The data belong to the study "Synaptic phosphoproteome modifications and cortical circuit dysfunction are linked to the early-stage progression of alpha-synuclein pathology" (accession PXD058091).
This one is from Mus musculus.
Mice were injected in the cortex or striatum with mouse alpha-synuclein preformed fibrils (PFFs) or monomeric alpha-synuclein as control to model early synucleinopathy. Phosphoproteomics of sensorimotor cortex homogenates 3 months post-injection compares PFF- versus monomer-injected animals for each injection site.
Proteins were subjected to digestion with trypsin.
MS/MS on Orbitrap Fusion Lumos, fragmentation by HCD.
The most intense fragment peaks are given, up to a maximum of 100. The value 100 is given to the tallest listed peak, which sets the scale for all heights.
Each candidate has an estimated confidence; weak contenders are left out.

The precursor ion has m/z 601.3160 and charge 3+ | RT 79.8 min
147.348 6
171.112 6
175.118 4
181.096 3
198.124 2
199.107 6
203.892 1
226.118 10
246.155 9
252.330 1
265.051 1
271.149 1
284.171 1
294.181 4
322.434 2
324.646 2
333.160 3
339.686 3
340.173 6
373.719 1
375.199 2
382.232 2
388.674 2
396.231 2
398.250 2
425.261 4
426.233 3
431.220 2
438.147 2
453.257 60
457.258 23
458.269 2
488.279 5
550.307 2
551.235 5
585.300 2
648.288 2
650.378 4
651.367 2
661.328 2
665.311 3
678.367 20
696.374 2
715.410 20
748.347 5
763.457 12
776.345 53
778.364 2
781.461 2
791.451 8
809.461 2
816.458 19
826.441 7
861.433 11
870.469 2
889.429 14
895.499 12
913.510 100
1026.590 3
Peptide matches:
  RNS(+79.97)LPQIPTLNLEAR: firm
Modified residues: phosphorylation on S3; Elemental formula: C74H129N24O26P; Mass error: +0.8 ppm; Matched intensity: 86%; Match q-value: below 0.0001; Organism: Mus musculus; Observed mass: 1800.926 Da
Annotated peaks: {"171.112": "int. PT-28", "175.118": "y1", "181.096": "int. PT-18", "198.124": "int. PQ-28", "199.107": "int. PT", "226.118": "int. PQ", "246.155": "y2", "271.149": "b2", "324.646": "b5^2", "339.686": "b6-98^2", "340.173": "b3-98", "375.199": "y3", "388.674": "b6^2", "396.231": "b7-98^2", "426.233": "int. PTLN", "438.147": "b3", "453.257": "b4-98", "457.258": "y8^2", "488.279": "y4", "550.307": "b5-98", "551.235": "b4", "585.300": "y5-17", "648.288": "b5", "678.367": "b6-98", "715.410": "y6", "748.347": "a6", "776.345": "b6", "791.451": "b7-98", "816.458": "y7", "861.433": "a7", "889.429": "b7", "895.499": "y8-18", "913.510": "y8", "1026.590": "y9"}